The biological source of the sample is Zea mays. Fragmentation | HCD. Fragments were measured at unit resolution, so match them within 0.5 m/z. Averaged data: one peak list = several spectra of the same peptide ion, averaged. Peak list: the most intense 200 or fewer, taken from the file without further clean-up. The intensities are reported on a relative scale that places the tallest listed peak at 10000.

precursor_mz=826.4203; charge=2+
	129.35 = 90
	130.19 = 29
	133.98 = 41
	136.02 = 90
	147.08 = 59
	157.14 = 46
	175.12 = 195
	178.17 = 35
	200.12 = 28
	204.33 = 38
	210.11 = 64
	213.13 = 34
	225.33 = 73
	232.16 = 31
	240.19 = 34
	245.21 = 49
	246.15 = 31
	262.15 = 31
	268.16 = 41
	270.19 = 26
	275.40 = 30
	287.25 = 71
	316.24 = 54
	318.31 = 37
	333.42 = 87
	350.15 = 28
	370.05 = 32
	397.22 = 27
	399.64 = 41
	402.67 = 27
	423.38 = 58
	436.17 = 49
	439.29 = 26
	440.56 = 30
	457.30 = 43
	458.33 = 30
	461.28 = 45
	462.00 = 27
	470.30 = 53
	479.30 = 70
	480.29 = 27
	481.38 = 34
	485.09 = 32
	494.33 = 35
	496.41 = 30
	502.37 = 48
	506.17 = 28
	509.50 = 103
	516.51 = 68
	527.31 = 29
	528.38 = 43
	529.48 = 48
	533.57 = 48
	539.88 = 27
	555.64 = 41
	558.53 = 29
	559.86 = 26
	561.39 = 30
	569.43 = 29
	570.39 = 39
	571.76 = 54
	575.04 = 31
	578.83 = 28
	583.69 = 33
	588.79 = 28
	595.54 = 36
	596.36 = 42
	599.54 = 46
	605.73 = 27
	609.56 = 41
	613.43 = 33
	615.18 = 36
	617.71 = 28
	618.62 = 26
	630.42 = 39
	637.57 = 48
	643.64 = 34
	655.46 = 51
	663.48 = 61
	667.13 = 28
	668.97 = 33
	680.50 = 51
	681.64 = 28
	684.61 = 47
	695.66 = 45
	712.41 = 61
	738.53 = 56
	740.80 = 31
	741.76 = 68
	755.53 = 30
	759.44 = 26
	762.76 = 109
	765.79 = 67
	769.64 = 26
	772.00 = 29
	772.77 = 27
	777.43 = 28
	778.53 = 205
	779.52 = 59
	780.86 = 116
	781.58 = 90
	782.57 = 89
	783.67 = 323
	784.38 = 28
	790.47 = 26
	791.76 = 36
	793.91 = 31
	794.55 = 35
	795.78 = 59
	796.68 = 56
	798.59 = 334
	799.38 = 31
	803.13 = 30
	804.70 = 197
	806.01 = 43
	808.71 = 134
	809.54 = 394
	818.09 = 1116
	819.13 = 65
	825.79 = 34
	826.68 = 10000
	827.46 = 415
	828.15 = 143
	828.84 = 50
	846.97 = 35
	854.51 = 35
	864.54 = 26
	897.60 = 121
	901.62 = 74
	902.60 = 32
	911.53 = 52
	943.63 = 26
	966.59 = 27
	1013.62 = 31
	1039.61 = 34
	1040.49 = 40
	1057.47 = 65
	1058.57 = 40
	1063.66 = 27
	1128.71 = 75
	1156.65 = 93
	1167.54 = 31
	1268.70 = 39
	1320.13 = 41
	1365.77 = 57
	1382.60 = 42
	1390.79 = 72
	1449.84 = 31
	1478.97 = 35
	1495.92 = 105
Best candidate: RINTQQGVC[Carbamidomethyl]VYASR
Assignment confidence: high, 99%
Competing matches: none close
Elemental formula: C68H114N24O22S; Bonds covered: 10 of 13
Annotated peaks:
m/z 129.35: a1
m/z 136.02: immonium Y
m/z 175.12: y1
m/z 262.15: y2
m/z 333.42: y3
m/z 496.41: y4
m/z 596.36: b5-NH3
m/z 613.43: b5
m/z 755.53: y6
m/z 781.58: b7-NH3
m/z 798.59: b7
m/z 854.51: y7
m/z 897.60: b8
m/z 911.53: y8
m/z 1156.65: b10
m/z 1268.70: y11
m/z 1390.79: b12
m/z 1495.92: y13